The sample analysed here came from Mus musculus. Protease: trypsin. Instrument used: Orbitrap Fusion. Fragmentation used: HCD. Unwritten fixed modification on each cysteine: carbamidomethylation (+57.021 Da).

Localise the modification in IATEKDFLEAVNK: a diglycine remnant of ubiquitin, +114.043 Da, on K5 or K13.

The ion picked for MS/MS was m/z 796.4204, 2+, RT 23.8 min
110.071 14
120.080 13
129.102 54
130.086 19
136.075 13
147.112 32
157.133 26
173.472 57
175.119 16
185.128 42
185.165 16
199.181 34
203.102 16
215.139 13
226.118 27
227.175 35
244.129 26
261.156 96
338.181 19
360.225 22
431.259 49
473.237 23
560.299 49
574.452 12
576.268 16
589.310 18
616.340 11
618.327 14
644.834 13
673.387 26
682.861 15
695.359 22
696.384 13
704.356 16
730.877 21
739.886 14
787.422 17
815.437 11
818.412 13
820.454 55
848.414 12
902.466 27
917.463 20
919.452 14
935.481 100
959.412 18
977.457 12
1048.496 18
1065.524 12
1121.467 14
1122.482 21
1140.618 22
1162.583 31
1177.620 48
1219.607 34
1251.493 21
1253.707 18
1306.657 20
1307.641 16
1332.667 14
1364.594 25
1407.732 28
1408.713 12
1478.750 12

Take y5 at 560.299, y7 at 820.454 and y8 at 935.481: this evidence fits K5 and not K13. site: K5 | peptide: IATEK(gg)DFLEAVNK.

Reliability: 99%
Fragment assignments: {"Imm-F": 120.080, "y1-H2O": 129.102, "y1-NH3": 130.086, "y1": 147.112, "a2": 157.133, "b2": 185.128, "y2-NH3": 244.129, "y2": 261.156, "y3": 360.225, "y4": 431.259, "TEK(gg) internal": 473.237, "y5": 560.299, "y9++": 589.310, "K(gg)DFL internal": 618.327, "y10-H2O++": 644.834, "y6": 673.387, "y11-H2O++": 695.359, "y11++": 704.356, "y12-H2O++": 730.877, "y12++": 739.886, "prec-H2O++": 787.422, "y7": 820.454, "y8-H2O": 917.463, "b7": 919.452, "y8": 935.481, "y9": 1177.620, "y10": 1306.657, "y11": 1407.732, "y12": 1478.750}